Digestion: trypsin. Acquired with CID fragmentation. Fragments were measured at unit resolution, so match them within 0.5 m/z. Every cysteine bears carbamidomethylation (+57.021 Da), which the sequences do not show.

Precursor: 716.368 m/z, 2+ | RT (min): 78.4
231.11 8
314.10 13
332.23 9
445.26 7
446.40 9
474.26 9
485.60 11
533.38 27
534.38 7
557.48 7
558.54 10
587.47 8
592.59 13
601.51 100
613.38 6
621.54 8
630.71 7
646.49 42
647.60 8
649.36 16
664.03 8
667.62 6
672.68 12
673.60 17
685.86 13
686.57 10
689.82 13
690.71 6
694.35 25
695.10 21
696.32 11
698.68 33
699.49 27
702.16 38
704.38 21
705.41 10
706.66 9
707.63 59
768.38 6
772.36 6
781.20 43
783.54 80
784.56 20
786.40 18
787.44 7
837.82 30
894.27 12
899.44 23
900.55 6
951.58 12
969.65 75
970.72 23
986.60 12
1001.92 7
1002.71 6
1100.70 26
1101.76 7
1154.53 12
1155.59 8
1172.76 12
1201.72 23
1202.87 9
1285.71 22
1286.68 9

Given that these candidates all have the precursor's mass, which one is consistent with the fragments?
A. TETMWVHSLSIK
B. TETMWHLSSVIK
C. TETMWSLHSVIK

B. Number of matched b and y ions: 11 for A, 17 for B and 14 for C.

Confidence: 99%
What each peak is:
- 601.51: y10++
- 783.54: y7+
- 969.65: y8+
- 707.63: precursor-H2O++
- 646.49: y6+
- 533.38: y5+
- 1100.70: y9+
- 970.72: y8+ M+1
- 1201.72: y10+
- 899.44: b7+
- 1285.71: b11+
- 784.56: y7+ M+1
- 786.40: b6+
- 649.36: b5+
- 1154.53: b10-H2O+
- 986.60: b8+
- 951.58: y8-H2O+
- 485.60: y8++
- 1286.68: b11+ M+1
- 1202.87: y10+ M+1
- 446.40: y4+
- 332.23: b3+
- 647.60: y6+ M+1
- 1155.59: b10-H2O+ M+1
- 231.11: b2+
- 445.26: b4-H2O+
- 1101.76: y9+ M+1
- 787.44: b6+ M+1
- 534.38: y5+ M+1
- 768.38: b6-H2O+
- 900.55: b7+ M+1